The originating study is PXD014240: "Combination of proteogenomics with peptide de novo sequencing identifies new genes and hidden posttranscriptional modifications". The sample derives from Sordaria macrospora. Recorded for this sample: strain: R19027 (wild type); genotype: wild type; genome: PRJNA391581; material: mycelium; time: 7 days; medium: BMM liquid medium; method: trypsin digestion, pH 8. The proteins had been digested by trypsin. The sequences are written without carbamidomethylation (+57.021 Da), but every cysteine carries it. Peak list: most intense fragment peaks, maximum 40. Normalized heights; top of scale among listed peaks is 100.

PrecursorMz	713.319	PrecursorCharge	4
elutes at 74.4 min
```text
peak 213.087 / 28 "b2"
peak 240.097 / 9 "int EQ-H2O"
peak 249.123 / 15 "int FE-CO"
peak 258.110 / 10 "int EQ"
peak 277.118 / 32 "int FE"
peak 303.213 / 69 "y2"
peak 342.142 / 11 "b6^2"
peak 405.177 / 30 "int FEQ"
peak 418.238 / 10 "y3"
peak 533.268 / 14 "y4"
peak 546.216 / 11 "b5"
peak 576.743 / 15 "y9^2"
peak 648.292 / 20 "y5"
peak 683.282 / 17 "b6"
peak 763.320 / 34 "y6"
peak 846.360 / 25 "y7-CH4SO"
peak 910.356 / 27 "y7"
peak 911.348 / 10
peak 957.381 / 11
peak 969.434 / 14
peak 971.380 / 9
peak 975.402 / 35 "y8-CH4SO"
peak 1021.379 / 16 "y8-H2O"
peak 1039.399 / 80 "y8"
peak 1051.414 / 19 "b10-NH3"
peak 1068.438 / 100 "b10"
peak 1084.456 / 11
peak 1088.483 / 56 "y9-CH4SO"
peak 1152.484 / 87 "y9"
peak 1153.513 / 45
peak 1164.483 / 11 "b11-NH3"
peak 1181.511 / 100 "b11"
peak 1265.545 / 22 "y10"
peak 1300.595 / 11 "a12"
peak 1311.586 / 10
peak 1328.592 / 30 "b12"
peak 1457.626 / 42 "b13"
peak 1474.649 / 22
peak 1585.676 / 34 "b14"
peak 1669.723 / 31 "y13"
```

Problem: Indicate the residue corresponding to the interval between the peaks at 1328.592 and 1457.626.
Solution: Here the gap is 129.034, a match for glutamate (E) with its residue mass of 129.043.

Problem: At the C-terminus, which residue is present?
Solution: R = arginine.

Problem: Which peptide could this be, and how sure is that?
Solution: PDFGEHVDNGIFEQILEM(+15.99)DDDDKR
Confidence in the match: 0.99
Other possibilities: -